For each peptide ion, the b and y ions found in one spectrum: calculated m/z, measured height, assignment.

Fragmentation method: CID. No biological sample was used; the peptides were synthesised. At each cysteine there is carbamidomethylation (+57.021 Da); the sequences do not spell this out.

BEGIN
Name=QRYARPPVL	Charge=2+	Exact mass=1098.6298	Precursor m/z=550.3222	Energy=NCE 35
#mz|rel_int %|label
231.170|4|y2
260.137|1|b4^2+
285.167|20|b2
291.192|1|y5^2+
328.223|9|y3
338.188|6|b5^2+
386.714|2|b6^2+
408.242|1|y7^2+
425.276|100|y4
435.241|5|b7^2+
448.230|4|b3
484.775|68|b8^2+
486.293|16|y8^2+
519.267|13|b4
581.377|13|y5
652.414|26|y6
675.369|29|b5
772.421|1|b6
815.477|89|y7
869.474|2|b7
968.542|1|b8
971.578|1|y8
END

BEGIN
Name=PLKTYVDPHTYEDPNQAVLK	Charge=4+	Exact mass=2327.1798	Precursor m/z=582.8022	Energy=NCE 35
#mz|rel_int %|label
170.123|1|b3^2+
180.136|1|y3^2+
211.144|4|b2
220.647|1|b4^2+
260.197|8|y2
279.684|2|y5^2+
302.179|1|b5^2+
336.706|2|y6^2+
339.239|3|b3
351.191|2|b9^3+
359.265|11|y3
385.232|45|y7^2+
409.226|51|b7^2+
430.302|23|y4
439.228|4|b11^3+
440.287|5|b4
442.745|6|y8^2+
472.237|2|y12^3+
482.242|10|b12^3+
504.588|17|y13^3+
507.267|10|y9^2+
520.584|57|b13^3+
526.282|17|b9^2+
542.930|5|y14^3+
558.361|28|y5
576.806|29|b10^2+
588.798|12|y10^2+
590.949|11|b15^3+
603.350|4|b5
630.307|6|y16^3+
633.635|24|b16^3+
639.322|5|y11^2+
658.338|5|b11^2+
672.404|10|y6
690.337|6|b18^3+
702.419|6|b6
722.859|10|b12^2+
728.032|5|b19^3+
744.383|9|y19^3+
756.378|41|y13^2+
769.457|14|y7
780.372|100|b13^2+
813.892|1|y14^2+
817.445|35|b7
828.899|8|b14^2+
884.484|3|y8
885.920|3|b15^2+
914.498|1|b8
944.957|1|y16^2+
949.950|4|b16^2+
985.468|8|b17^2+
1013.526|2|y9
1051.557|2|b9
1059.529|1|y18^2+
1444.711|1|b12
END

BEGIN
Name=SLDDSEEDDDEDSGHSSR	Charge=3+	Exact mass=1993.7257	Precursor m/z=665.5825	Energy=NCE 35
#mz|rel_int %|label
201.123|2|b2
243.625|1|y4^2+
262.151|1|y2
272.135|1|y5^2+
315.651|1|y6^2+
316.150|2|b3
349.183|1|y3
373.165|1|y7^2+
431.177|1|b4
437.686|1|y8^2+
486.242|1|y4
495.200|1|y9^2+
518.209|1|b5
543.263|1|y5
552.713|2|y10^2+
610.227|6|y11^2+
630.295|2|y6
647.252|3|b6
674.748|2|y12^2+
739.269|8|y13^2+
745.322|1|y7
776.294|1|b7
782.785|14|y14^2+
823.782|1|b15^2+
840.299|17|y15^2+
867.298|1|b16^2+
874.365|1|y8
891.321|1|b8
897.812|100|y16^2+
954.354|1|y17^2+
989.392|1|y9
1006.348|1|b9
1104.419|1|y10
1121.375|1|b10
1219.446|1|y11
1250.418|1|b11
1348.488|1|y12
1365.445|1|b12
1452.477|1|b13
1477.531|1|y13
1509.498|1|b14
END

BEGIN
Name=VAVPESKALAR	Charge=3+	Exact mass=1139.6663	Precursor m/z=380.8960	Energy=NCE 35
#mz|rel_int %|label
171.113|12|b2
175.119|1|y1
180.124|1|y3^2+
246.156|1|y2
270.181|6|b3
279.690|1|y5^2+
323.206|14|y6^2+
356.205|1|b7^2+
359.240|1|y3
367.234|1|b4
387.727|1|y7^2+
430.277|1|y4
436.253|66|y8^2+
448.266|1|b9^2+
485.788|100|y9^2+
496.277|2|b5
521.306|45|y10^2+
558.372|1|y5
583.309|1|b6
645.404|1|y6
711.404|1|b7
774.447|1|y7
782.441|1|b8
871.500|1|y8
END

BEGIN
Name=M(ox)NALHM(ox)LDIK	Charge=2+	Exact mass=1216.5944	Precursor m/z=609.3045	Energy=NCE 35
#mz|rel_int %|label
260.197|59|y2
262.086|9|b2
333.123|18|b3
375.224|5|y3
386.705|1|y6^2+
422.196|1|b7^2+
443.247|1|y7^2+
446.207|6|b4
478.765|2|y8^2+
479.710|5|b8^2+
488.308|4|y4
535.787|3|y9^2+
536.252|3|b9^2+
583.266|9|b5
635.343|9|y5
730.301|5|b6
772.402|30|y6
843.385|5|b7
885.486|17|y7
956.523|9|y8
958.412|100|b8
1070.566|1|y9
1071.496|16|b9
END

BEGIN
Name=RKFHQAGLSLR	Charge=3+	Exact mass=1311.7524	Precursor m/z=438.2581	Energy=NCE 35
#mz|rel_int %|label
143.105|3|b2^2+
175.119|11|y1
188.121|1|y3^2+
216.640|1|b3^2+
244.663|1|y4^2+
273.174|1|y5^2+
285.169|66|b4^2+
285.203|66|b2
288.203|6|y2
308.692|1|y6^2+
349.198|43|b5^2+
372.722|7|y7^2+
375.235|40|y3
384.717|56|b6^2+
413.228|19|b7^2+
441.251|1|y8^2+
469.770|13|b8^2+
488.319|12|y4
513.286|10|b9^2+
514.785|5|y9^2+
545.341|100|y5
569.331|63|b4
578.833|8|y10^2+
616.378|88|y6
697.389|2|b5
744.436|16|y7
768.426|1|b6
825.448|1|b7
881.495|1|y8
938.532|1|b8
1028.564|1|y9
END

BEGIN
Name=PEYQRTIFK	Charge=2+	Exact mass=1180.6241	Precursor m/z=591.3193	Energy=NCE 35
#mz|rel_int %|label
227.103|27|b2
294.181|40|y2
332.711|1|y5^2+
337.666|1|b5^2+
388.190|8|b6^2+
390.166|8|b3
407.265|7|y3
444.732|13|b7^2+
478.272|63|y7^2+
508.313|9|y4
518.225|27|b4
518.267|27|b8^2+
542.793|23|y8^2+
664.414|15|y5
674.326|16|b5
775.373|15|b6
792.473|18|y6
888.457|100|b7
955.536|61|y7
1035.526|68|b8
1084.579|10|y8
END

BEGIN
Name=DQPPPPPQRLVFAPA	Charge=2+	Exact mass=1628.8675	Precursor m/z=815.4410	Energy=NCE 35
#mz|rel_int %|label
244.093|1|b2
258.145|1|y3
341.146|1|b3
387.237|1|y7^2+
405.213|1|y4
438.198|1|b4
451.266|1|y8^2+
504.282|1|y5
507.262|1|b9^2+
535.251|1|b5
548.319|1|y10^2+
596.846|6|y11^2+
613.338|2|b11^2+
617.366|1|y6
632.304|1|b6
645.372|2|y12^2+
686.872|3|b12^2+
693.898|100|y13^2+
722.391|32|b13^2+
729.357|1|b7
757.928|45|y14^2+
770.917|24|b14^2+
773.467|2|y7
857.415|1|b8
901.525|1|y8
998.578|1|y9
1013.516|1|b9
1095.631|2|y10
1126.600|1|b10
1192.684|2|y11
1225.669|4|b11
1289.736|4|y12
1372.737|3|b12
1386.789|1|y13
1443.774|10|b13
END

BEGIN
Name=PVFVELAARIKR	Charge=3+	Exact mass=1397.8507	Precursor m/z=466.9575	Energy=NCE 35
#mz|rel_int %|label
175.119|3|y1
197.128|9|b2
286.703|1|y4^2+
303.214|1|y2
322.222|1|y5^2+
344.197|2|b3
357.740|1|y6^2+
414.282|6|y7^2+
416.298|1|y3
443.265|1|b4
478.804|7|y8^2+
492.287|1|b9^2+
528.338|12|y9^2+
548.829|1|b10^2+
572.308|2|b5
572.399|2|y4
601.872|100|y10^2+
612.877|1|b11^2+
643.436|1|y5
651.406|13|y11^2+
685.392|1|b6
714.473|1|y6
756.429|1|b7
827.466|1|b8
827.557|1|y7
956.600|1|y8
983.567|1|b9
1096.651|1|b10
END

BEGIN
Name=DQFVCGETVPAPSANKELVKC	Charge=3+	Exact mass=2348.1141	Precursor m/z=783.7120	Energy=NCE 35
#mz|rel_int %|label
244.093|6|b2
260.152|1|y4^2+
307.143|1|y2
391.161|11|b3
406.212|1|y3
481.260|1|y8^2+
490.230|7|b4
519.296|1|y4
524.776|1|y9^2+
573.303|3|y10^2+
608.821|1|y11^2+
648.339|1|y5
650.260|4|b5
657.348|20|y12^2+
706.882|9|y13^2+
707.282|9|b6
757.406|9|y14^2+
776.433|1|y6
821.927|4|y15^2+
836.324|2|b7
850.438|35|y16^2+
851.399|5|b16^2+
890.476|1|y7
915.920|1|b17^2+
930.453|100|y17^2+
937.372|2|b8
961.514|1|y8
972.462|1|b18^2+
979.987|40|y18^2+
1021.996|2|b19^2+
1036.440|3|b9
1048.546|1|y9
1053.522|44|y19^2+
1086.044|2|b20^2+
1117.551|1|y20^2+
1133.493|1|b10
1145.598|1|y10
1204.530|1|b11
1216.635|1|y11
1313.688|1|y12
1388.615|1|b13
1573.695|1|b15
END

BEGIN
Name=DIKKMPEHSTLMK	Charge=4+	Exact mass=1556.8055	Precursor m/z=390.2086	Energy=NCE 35
#mz|rel_int %|label
147.113|16|y1
179.110|1|b3^2+
196.122|1|y3^2+
206.121|1|b5^3+
229.118|9|b2
238.472|1|b6^3+
239.464|1|y6^3+
243.158|5|b4^2+
246.646|5|y4^2+
278.153|9|y2
281.486|8|b7^3+
290.162|8|y5^2+
308.678|25|b5^2+
314.829|18|y8^3+
327.173|27|b8^3+
356.183|8|b9^3+
357.204|100|b6^2+
357.213|100|b3
358.509|23|y9^3+
358.692|23|y6^2+
389.866|1|b10^3+
391.237|1|y3
401.207|6|y10^3+
421.726|6|b7^2+
423.213|4|y7^2+
427.560|4|b11^3+
443.905|81|y11^3+
471.739|62|y8^2+
481.600|17|y12^3+
485.308|20|b4
490.255|39|b8^2+
492.285|17|y4
533.771|5|b9^2+
537.260|8|y9^2+
579.317|8|y5
584.295|11|b10^2+
601.307|5|y10^2+
616.349|6|b5
640.837|44|b11^2+
665.354|2|y11^2+
706.357|1|b12^2+
713.401|1|b6
716.376|4|y6
721.897|1|y12^2+
842.444|1|b7
845.419|1|y7
942.471|1|y8
END

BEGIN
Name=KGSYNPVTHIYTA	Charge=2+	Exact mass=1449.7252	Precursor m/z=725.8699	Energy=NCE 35
#mz|rel_int %|label
273.156|1|b3
324.161|1|b6^2+
353.182|1|y6^2+
354.166|5|y3
402.716|1|y7^2+
424.219|1|b8^2+
436.219|2|b4
451.243|1|y8^2+
467.250|1|y4
492.749|57|b9^2+
508.264|1|y9^2+
549.291|60|b10^2+
550.262|31|b5
589.796|1|y10^2+
604.309|7|y5
630.822|85|b11^2+
633.312|2|y11^2+
647.315|1|b6
681.346|100|b12^2+
705.357|9|y6
746.383|11|b7
804.425|1|y7
847.431|17|b8
901.478|11|y8
984.490|29|b9
1015.521|3|y9
1097.574|34|b10
1178.584|1|y10
1260.637|3|b11
1265.616|2|y11
1322.638|6|y12
1361.685|1|b12
END

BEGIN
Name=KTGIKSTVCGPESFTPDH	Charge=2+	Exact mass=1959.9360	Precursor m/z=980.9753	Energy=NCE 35
#mz|rel_int %|label
287.171|1|b3
368.156|21|y3
400.255|5|b4
469.204|9|y4
488.268|1|b9^2+
528.350|10|b5
565.305|1|b11^2+
573.730|1|y10^2+
615.382|1|b6
616.273|3|y5
623.264|1|y11^2+
629.827|1|b12^2+
673.343|1|b13^2+
673.788|1|y12^2+
703.305|12|y6
716.430|4|b7
717.304|2|y13^2+
746.877|3|b14^2+
781.351|4|y14^2+
797.401|19|b15^2+
815.499|22|b8
832.347|1|y7
837.893|2|y15^2+
845.927|1|b16^2+
866.404|13|y16^2+
903.441|100|b17^2+
916.928|35|y17^2+
929.400|9|y8
975.529|1|b9
986.421|4|y9
1032.551|6|b10
1129.603|10|b11
1146.452|20|y10
1245.521|9|y11
1258.646|14|b12
1345.678|4|b13
1346.568|11|y12
1433.600|18|y13
1492.746|13|b14
1561.695|7|y14
1593.794|35|b15
1674.779|1|y15
1690.847|1|b16
1731.801|1|y16
1805.874|10|b17
1832.848|1|y17
END

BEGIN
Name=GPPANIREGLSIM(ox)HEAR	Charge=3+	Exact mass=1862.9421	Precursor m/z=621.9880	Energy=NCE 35
#mz|rel_int %|label
175.119|1|y1
188.103|1|y3^2+
246.156|3|y2
252.134|1|b3
256.632|1|y4^2+
323.171|1|b4
330.150|1|y5^2+
375.199|1|y3
386.692|1|y6^2+
418.225|1|b8^2+
430.208|3|y7^2+
437.214|1|b5
446.735|1|b9^2+
503.277|3|b10^2+
512.258|4|y4
515.261|2|y9^2+
550.298|2|b6
603.336|8|b12^2+
657.833|5|y11^2+
659.293|4|y5
676.853|1|b13^2+
706.399|1|b7
714.375|4|y12^2+
745.383|2|b14^2+
771.396|7|y13^2+
772.377|3|y6
806.915|11|y14^2+
809.904|10|b15^2+
835.442|2|b8
845.422|2|b16^2+
855.441|100|y15^2+
859.409|3|y7
892.464|1|b9
972.493|1|y8
1005.548|2|b10
1092.580|1|b11
1205.664|1|b12
1352.699|1|b13
END